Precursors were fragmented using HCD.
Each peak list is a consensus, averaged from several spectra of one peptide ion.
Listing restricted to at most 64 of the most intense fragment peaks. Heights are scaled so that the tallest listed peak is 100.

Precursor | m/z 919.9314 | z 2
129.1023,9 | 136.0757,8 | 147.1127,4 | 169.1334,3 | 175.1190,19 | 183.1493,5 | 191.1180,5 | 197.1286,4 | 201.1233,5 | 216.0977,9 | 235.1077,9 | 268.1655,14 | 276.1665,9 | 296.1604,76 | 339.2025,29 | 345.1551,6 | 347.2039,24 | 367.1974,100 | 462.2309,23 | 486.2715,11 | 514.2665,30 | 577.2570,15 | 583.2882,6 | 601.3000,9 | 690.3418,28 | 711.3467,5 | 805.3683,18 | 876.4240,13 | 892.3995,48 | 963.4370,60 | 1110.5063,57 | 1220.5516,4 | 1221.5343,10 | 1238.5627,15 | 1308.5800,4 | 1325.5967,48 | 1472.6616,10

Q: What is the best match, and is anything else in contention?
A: E(-18.01)LAAFSQFASDLDDATR, confident, 99%

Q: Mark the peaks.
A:
367.1974	b4
296.1604	b3
963.4370	y9
1110.5063	y10
1325.5967	y12
892.3995	y8
514.2665	b5
339.2025	a4
690.3418	y6
347.2039	y3
462.2309	y4
175.1190	y1
805.3683	y7
577.2570	y5
1238.5627	y11
268.1655	a3
876.4240	b8
486.2715	a5
1221.5343	y11-NH3
1472.6616	y13
216.0977	int(SQ)
601.3000	b6
235.1077	int(FS)
276.1665	y2
583.2882	b6-H2O
711.3467	b7-H2O
1308.5800	y12-NH3
197.1286	a2
1220.5516	y11-H2O

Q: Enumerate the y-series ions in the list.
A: y1, y2, y3, y4, y5, y6, y7, y8, y9, y10, y11, y12 and y13.

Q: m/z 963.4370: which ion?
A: m/z 963.4370 represents y9, namely the last 9 residues (ASDLDDATR), charge 1+.